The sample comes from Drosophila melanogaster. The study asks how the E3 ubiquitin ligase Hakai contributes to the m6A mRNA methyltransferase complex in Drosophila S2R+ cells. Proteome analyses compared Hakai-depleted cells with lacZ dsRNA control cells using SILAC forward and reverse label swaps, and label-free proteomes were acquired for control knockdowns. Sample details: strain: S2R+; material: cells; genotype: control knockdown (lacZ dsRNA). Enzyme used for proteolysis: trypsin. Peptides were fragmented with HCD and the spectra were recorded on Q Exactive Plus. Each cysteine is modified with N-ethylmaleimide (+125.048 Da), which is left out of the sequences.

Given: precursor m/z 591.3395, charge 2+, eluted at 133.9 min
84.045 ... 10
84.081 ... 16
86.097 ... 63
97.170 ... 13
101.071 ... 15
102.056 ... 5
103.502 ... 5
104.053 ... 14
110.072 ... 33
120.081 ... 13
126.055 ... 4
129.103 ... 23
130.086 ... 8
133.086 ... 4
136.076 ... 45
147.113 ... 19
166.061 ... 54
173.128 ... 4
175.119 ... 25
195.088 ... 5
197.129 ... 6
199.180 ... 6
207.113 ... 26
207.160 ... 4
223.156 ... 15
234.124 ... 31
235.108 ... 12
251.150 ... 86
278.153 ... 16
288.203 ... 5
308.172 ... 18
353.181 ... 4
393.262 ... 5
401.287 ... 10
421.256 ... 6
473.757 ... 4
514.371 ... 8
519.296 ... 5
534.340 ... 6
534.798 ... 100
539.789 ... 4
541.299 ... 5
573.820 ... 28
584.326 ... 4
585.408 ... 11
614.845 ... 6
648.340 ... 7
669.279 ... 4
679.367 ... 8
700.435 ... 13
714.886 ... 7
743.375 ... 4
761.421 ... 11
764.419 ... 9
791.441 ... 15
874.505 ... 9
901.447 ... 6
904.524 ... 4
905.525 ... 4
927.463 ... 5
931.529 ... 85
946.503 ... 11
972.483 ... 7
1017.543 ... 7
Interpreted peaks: imm. E-18 at 84.045; imm. K-17 at 84.081; imm. L/I at 86.097; imm. Q at 101.071; imm. E at 102.056; imm. M at 104.053; imm. H at 110.072; y1-18 at 129.103; y1-17 at 130.086; y1 at 147.113; internal HG at 195.088; a2 at 223.156; b2 at 251.150; y2 at 278.153; b3 at 308.172; a4 at 393.262; b4 at 421.256; y4 at 519.296; b5 at 534.340; y9(2+) at 534.798; y5 at 648.340; y6 at 761.421; b7 at 791.441; y7 at 874.505; b8 at 904.524; b8 13C at 905.525; y8 at 931.529
Best candidate: IHGILEQIMK, firm
Mods: none
Theoretical neutral mass: 1180.6638 Da
Precursor error: +0.5 ppm
Explained intensity: 59%
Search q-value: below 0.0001
Source protein: Secretory 24CD, isoform C (Sec24CD, M9PC99)
Residues: 1131-1140
Protein's organism: Drosophila melanogaster
Residues the ladder does not order: none